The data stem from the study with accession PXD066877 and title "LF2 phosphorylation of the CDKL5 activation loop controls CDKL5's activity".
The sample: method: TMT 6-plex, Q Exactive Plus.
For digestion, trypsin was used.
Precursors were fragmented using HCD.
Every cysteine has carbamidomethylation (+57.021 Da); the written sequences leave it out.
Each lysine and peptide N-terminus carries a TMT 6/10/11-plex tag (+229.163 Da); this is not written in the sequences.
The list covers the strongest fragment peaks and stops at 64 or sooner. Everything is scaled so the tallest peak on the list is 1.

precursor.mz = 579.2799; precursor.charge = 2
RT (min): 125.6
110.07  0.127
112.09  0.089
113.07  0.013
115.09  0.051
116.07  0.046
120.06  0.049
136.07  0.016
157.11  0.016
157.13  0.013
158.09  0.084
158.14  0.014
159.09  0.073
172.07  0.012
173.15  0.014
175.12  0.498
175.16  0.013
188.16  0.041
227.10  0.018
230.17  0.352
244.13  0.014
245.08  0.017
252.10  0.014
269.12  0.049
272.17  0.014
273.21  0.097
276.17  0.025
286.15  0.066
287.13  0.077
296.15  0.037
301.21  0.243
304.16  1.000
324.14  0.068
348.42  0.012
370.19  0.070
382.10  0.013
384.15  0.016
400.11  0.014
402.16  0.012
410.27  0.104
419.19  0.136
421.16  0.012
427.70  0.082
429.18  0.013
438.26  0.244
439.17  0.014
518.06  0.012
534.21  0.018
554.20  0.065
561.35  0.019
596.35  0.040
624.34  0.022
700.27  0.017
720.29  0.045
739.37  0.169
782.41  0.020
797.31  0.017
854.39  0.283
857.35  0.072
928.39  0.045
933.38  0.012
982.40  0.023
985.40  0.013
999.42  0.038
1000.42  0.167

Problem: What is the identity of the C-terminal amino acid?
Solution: Arginine (R)

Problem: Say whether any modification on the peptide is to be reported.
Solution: No.

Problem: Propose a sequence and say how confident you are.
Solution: AHWDDER 99%

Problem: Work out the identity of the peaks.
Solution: 110.07 -> H immonium | 112.09 -> R-NH3 immonium | 157.11 -> y1-H2O | 158.09 -> y1-NH3 | 159.09 -> W immonium | 175.12 -> y1 | 230.17 -> intact tag | 245.08 -> internal-DE | 273.21 -> a1 | 286.15 -> y2-H2O | 287.13 -> y2-NH3 | 296.15 -> internal-HW-CO | 301.21 -> b1 | 304.16 -> y2 | 324.14 -> internal-HW | 370.19 -> b4²⁺ | 402.16 -> y3-NH3 | 410.27 -> a2 | 419.19 -> y3 | 427.70 -> b5²⁺ | 429.18 -> y6²⁺ | 438.26 -> b2 | 439.17 -> internal-HWD | 534.21 -> y4 | 554.20 -> internal-HWDD | 596.35 -> a3 | 624.34 -> b3 | 720.29 -> y5 | 739.37 -> b4 | 854.39 -> b5 | 857.35 -> y6

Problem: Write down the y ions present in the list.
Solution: y1, y2, y3, y4, y5 and y6.

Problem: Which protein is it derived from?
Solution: Kinesin-like protein (FLA8, A7LGV1), residues 631 to 637; the same sequence is also encoded elsewhere (other genes: 1).

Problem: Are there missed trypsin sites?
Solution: No site was missed.

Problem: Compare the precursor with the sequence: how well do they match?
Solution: Against the calculated m/z of 579.2805, the error is -1.0 ppm.